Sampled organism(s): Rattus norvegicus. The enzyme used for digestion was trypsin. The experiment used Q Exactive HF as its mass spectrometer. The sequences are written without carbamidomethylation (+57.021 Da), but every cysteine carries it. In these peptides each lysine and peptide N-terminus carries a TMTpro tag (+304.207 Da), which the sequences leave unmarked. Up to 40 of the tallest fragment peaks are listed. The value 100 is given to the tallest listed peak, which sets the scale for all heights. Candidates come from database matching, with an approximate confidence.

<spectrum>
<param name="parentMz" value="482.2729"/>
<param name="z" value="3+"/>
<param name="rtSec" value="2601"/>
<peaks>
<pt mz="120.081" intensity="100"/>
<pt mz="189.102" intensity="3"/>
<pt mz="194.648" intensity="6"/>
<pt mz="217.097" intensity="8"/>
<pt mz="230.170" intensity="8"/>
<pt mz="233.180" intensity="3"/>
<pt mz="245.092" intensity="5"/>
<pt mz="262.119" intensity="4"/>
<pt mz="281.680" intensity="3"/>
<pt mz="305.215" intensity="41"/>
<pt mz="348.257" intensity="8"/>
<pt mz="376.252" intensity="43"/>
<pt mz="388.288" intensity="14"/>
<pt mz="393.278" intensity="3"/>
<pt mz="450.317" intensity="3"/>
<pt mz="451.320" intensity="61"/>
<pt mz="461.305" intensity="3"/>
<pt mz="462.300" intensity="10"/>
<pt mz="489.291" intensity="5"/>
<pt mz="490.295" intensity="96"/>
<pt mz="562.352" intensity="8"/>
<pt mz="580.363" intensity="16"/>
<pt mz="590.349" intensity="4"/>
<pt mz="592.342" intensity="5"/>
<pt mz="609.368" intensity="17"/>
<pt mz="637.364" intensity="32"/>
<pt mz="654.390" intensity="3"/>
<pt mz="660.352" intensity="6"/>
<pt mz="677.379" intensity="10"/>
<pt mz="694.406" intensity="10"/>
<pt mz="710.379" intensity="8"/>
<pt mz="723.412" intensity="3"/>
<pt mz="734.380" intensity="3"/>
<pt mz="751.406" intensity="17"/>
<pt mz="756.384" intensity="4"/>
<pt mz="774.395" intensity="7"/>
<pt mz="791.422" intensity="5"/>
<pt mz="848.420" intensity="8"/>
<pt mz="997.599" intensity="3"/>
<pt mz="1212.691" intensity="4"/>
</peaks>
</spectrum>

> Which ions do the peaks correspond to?
| m/z | ion |
|---|---|
| 120.08 | immonium F |
| 262.12 | int. NF |
| 281.68 | y2-H2O^2+ |
| 305.22 | whole tag |
| 348.26 | a1 |
| 376.25 | b1 |
| 451.32 | y1 |
| 462.30 | a2 |
| 490.30 | b2 |
| 562.35 | y2-H2O |
| 580.36 | y2 |
| 609.37 | a3 |
| 637.36 | b3 |
| 677.38 | y3-NH3 |
| 694.41 | y3 |
| 723.41 | a4 |
| 734.38 | b4-NH3 |
| 751.41 | b4 |
| 791.42 | y4-NH3 |
| 848.42 | b5-NH3 |

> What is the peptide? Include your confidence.
ANFNNEK
Conf.: 99%